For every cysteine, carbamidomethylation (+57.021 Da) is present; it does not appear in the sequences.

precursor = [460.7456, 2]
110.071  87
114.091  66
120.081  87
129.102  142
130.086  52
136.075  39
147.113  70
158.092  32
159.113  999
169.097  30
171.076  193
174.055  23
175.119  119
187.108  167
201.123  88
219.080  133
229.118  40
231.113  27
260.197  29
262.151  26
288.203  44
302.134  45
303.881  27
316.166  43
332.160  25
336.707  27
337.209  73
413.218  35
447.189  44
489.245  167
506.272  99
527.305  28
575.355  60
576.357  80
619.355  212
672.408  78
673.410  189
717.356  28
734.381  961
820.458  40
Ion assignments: 175.119 -> y1 +R, 288.203 -> y2 +L, 506.272 -> y3 +W(+31.99), 619.355 -> y4 +I, 734.381 -> y5 +D, 187.108 -> b2 +SV, 302.134 -> b3 +D, 158.092 -> y1-17, 489.245 -> y3-17, 717.356 -> y5-17, 169.097 -> b2-18, 159.113 -> a2, 201.123 -> DI-28 internal, 229.118 -> DI internal, 332.160 -> IW(+31.99) internal, 447.189 -> DIW(+31.99) internal
Putative peptide: SVDIW(+31.99)LR
ID confidence: good
Modifications: dioxidation on W5
Chemical formula: C41H65N11O13
Precursor mass error: +0.3 ppm
Matched intensity: 65%
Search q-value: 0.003
Observed mass: 919.477 Da

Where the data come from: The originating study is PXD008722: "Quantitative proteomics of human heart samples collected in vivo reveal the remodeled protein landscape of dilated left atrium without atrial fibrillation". This sample is of Homo sapiens origin. Sample details: material: right atrium biopsy; clinical group: mitral valve regurgitation; fraction: 10. Protease used: trypsin. Setup: Q Exactive, HCD.